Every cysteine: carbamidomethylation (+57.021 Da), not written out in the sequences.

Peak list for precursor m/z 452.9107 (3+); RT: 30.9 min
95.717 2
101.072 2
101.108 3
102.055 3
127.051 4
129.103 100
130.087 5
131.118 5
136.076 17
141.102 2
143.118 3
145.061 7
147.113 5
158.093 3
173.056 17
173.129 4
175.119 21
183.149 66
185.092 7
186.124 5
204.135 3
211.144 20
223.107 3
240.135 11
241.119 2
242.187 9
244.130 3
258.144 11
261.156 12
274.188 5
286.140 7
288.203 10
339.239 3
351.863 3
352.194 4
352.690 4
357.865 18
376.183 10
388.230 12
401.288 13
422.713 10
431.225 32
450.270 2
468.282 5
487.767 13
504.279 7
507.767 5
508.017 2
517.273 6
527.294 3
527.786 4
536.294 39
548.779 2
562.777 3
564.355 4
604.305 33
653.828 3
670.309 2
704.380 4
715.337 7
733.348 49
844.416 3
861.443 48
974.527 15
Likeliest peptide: DGLPLKESENVR
ID confidence: firm
Modified residues: none; Elemental formula: C57H97N17O21; Error: +4.3 ppm; Matched intensity: 62%; Backbone bonds with an ion: 10 of 11; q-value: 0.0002
Annotated peaks: immonium K (101.11), immonium E (102.06), a2 (145.06), y1-17 (158.09), b2 (173.06), y1 (175.12), int LP-28 (183.15), int LP (211.14), int LK (242.19), a3 (258.14), y2 (274.19), b3 (286.14), int PLK (339.24), y9^3 (357.87), y3 (388.23), y7-17^2 (422.71), y7^2 (431.23), int PLKE (468.28), y8^2 (487.77), y4 (517.27), y9^2 (536.29), y5 (604.31), y6-18 (715.34), y6 (733.35), y7-17 (844.42), y7 (861.44), y8 (974.53)

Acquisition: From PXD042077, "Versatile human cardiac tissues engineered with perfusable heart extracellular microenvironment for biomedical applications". The sample is from Sus scrofa domesticus. Sample details: material: decellularized heart extracellular matrix hydrogel. Protease for the digest: trypsin. Instrument: Q Exactive HF, HCD.